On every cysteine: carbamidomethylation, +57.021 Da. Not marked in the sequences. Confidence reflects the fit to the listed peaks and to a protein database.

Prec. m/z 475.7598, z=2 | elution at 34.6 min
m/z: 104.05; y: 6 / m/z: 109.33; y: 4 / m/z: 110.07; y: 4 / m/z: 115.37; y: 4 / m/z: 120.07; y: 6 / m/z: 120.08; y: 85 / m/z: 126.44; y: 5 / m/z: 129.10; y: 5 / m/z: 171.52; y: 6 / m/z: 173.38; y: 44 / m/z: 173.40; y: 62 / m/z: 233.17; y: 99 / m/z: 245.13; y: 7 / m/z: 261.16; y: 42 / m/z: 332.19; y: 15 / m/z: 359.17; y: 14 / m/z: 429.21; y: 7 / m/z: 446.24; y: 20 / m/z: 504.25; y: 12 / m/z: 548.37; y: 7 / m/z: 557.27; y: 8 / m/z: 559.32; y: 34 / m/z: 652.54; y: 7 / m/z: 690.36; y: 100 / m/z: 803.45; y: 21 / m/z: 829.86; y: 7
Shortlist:
* FLMLNANK (99%)
Modifications: none
Chemical formula: C43H71N11O11S
Theoretical neutral mass: 949.5055 Da
Precursor mass error: -0.5 ppm
Intensity explained: 72%
Residues the ladder does not order: N7-K8
Fragment assignments: 104.05 imm(M), 120.08 imm(F), 129.10 y1-H2O, 233.17 a2, 245.13 internal-LM, 261.16 b2, 332.19 y3, 359.17 internal-MLN, 429.21 y4-NH3, 446.24 y4, 559.32 y5, 690.36 b6, 803.45 y7

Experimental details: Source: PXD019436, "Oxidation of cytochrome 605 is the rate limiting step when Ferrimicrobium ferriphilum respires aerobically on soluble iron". The sample was taken from Ferrimicrobium acidiphilum DSM 19497. Sample details: run type: fraction series; strain: DSM 19497; material: cells; fraction: basic reverse phase fraction 02. Enzyme: trypsin. Spectra were recorded on Orbitrap Fusion using HCD fragmentation.